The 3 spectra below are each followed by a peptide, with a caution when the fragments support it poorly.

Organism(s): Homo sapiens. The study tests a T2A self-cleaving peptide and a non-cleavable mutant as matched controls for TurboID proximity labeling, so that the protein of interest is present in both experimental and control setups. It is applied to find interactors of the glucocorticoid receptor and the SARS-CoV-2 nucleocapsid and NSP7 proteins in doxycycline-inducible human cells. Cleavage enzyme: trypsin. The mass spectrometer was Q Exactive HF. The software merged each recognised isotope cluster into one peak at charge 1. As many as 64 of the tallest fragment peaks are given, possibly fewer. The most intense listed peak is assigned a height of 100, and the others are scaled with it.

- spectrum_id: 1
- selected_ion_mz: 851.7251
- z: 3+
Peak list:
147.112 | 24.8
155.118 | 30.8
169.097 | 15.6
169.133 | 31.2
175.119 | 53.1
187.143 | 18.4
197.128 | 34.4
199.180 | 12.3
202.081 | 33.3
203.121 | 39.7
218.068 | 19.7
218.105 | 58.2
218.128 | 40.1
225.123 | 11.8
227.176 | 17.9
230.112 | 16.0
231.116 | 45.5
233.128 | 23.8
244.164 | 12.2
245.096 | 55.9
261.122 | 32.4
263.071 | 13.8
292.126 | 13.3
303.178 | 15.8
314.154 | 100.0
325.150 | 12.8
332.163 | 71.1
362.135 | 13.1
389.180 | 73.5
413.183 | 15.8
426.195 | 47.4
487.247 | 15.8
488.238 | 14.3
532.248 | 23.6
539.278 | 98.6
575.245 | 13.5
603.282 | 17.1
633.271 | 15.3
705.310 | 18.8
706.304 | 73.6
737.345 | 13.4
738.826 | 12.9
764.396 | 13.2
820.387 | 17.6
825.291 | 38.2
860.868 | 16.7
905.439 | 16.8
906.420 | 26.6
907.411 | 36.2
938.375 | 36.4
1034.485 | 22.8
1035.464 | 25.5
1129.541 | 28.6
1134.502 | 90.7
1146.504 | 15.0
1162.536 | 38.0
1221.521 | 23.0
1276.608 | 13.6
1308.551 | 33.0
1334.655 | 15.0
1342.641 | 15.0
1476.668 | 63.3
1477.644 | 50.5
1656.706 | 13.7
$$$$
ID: VMTIPYQPM[Oxidation]PASSPVIC[Cysteinyl]AGGQDR
Match confidence: 0.90
Elemental formula: C107H173N29O35S4
Calculated mass: 2552.1532 Da
Error: +0.1 ppm
Precursor neutral mass: 2552.153 Da
Labelled peaks:
175.119	y1
203.121	a2
231.116	b2
314.154	b3-H2O
332.163	b3
389.180	internal-PYQ
413.183	internal-PM[Oxidation]PA
532.248	y5
539.278	internal-PASSPV
603.282	y6
633.271	internal-PYQPM[Oxidation]
738.826	y14^2+
825.291	y7
860.868	y16^2+
938.375	y8
1134.502	y10
1221.521	y11
1308.551	y12
1476.668	y14

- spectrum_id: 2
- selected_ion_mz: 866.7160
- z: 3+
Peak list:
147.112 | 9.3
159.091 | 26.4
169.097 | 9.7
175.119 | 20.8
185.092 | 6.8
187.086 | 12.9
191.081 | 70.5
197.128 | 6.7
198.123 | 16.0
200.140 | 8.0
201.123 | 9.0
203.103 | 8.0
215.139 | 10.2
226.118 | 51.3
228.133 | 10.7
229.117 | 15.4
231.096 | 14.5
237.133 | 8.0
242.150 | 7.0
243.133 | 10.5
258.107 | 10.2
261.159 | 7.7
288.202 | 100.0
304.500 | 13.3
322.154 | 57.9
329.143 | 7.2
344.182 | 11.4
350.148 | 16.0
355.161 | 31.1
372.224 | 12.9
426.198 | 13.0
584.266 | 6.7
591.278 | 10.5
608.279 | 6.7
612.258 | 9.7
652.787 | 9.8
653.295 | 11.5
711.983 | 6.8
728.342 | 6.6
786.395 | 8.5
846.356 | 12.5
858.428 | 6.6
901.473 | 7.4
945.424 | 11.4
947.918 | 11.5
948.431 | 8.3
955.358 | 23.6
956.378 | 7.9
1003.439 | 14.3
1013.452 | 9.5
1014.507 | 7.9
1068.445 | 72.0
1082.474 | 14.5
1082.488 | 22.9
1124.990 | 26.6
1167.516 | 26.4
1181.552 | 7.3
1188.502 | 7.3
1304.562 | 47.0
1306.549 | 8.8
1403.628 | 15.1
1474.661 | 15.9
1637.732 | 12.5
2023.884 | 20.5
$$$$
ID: YWPQEAGEYAVHVLC[Cysteinyl]NSEDIR
Match confidence: 0.80
Runners-up: anything else [0.20]
Precursor neutral mass: 2597.126 Da
Labelled peaks:
159.091	imm(W)
175.119	y1
198.123	internal-PQ-CO
201.123	internal-DI-CO
226.118	internal-PQ
229.117	internal-DI
237.133	internal-VH
258.107	internal-QE
288.202	y2
322.154	a2
329.143	internal-QEA
350.148	b2
355.161	internal-PQE
426.198	internal-PQEA
584.266	y9^2+
612.258	internal-PQEAGE
652.787	y10^2+
653.295	y10^2+ M+1
947.918	y16^2+
955.358	y7
1003.439	y17-H2O^2+
1068.445	y8
1124.990	y19^2+
1167.516	y9
1304.562	y10
1403.628	y11
1474.661	y12
1637.732	y13
2023.884	y17

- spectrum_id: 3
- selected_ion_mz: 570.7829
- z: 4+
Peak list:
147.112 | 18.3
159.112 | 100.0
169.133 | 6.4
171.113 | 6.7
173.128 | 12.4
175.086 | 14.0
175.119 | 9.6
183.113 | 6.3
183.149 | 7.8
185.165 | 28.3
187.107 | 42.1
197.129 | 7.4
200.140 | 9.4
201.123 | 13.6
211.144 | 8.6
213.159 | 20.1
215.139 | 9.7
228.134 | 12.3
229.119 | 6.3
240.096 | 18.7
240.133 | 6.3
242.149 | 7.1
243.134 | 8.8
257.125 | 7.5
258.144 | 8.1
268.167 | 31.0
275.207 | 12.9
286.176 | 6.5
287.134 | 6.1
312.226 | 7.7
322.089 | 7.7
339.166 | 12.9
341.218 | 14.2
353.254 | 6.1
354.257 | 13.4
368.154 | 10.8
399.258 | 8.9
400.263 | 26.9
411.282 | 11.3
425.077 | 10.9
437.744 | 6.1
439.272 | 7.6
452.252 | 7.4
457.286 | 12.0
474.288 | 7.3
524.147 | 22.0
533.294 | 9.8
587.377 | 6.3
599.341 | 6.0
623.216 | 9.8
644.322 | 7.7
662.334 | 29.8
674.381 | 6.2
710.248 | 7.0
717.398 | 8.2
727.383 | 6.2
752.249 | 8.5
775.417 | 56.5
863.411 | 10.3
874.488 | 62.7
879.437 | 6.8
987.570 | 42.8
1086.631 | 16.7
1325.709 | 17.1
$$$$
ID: SVVC[Cysteinyl]SDVEQQVIVIEEEKK
Match confidence: 0.85
Runners-up: anything else [0.15]
Elemental formula: C95H162N24O36S2
Calculated mass: 2279.1025 Da
Error: -0.0 ppm
Precursor neutral mass: 2279.102 Da
Labelled peaks:
147.112	y1
159.112	a2
185.165	internal-VI-CO
187.107	b2
200.140	internal-QV-CO
201.123	internal-VE-CO
213.159	internal-VI
215.139	internal-IE-CO
228.134	internal-QV
229.119	internal-VE
243.134	internal-IE
257.125	internal-QQ
258.144	y4-H2O^2+
268.167	b3-H2O
275.207	y2
286.176	b3
312.226	internal-VIV
322.089	internal-VC[Cysteinyl]
341.218	internal-QVI
425.077	internal-C[Cysteinyl]SD
437.744	y7^2+
524.147	internal-VC[Cysteinyl]SD
533.294	y4
599.341	y10-NH3^2+
644.322	y5-H2O
662.334	y5
710.248	b6
775.417	y6
874.488	y7
987.570	y8
1086.631	y9